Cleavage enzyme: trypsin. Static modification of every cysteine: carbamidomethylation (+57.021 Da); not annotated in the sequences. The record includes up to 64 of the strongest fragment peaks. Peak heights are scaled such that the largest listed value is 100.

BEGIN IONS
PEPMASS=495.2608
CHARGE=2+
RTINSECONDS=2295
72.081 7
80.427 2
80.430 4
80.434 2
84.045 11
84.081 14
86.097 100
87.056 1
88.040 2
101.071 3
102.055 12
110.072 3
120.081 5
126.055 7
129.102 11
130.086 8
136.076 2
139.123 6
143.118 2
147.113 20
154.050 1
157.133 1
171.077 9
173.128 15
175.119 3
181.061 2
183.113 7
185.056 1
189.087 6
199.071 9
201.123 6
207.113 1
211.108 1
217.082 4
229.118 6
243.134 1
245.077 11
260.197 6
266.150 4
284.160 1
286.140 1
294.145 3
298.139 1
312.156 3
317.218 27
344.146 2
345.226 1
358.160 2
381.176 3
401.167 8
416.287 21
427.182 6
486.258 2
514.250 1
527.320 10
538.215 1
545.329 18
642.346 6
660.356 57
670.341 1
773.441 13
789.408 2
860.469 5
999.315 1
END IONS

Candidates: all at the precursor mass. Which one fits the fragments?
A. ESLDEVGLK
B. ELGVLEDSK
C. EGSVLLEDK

A, peptide ESLDEVGLK.

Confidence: almost certain, 99%
Explained peaks:
| m/z | ion |
|---|---|
| 147.113 | y1 |
| 260.197 | y2 |
| 317.218 | y3 |
| 416.287 | y4 |
| 545.329 | y5 |
| 660.356 | y6 |
| 773.441 | y7 |
| 860.469 | y8 |
| 217.082 | b2 |
| 129.102 | y1-H2O |
| 130.086 | y1-NH3 |
| 527.320 | y5-H2O |
| 642.346 | y6-H2O |
| 199.071 | b2-H2O |
| 312.156 | b3-H2O |
| 427.182 | b4-H2O |
| 102.055 | a1 |
| 189.087 | a2 |
| 486.258 | precursor-H2O++ |
| 173.128 | SL-CO internal |
| 183.113 | SL-H2O internal |
| 201.123 | SL internal |
| 229.118 | LD internal |
| 245.077 | DE internal |
| 286.140 | EVG internal |
| 344.146 | DEV internal |
| 358.160 | LDE internal |
| 401.167 | DEVG internal |
| 72.081 | imm(V) |
| 84.045 | imm(E-H2O) |
| 84.081 | imm(K-NH3) |
| 86.097 | imm(L/I) |
| 88.040 | imm(D) |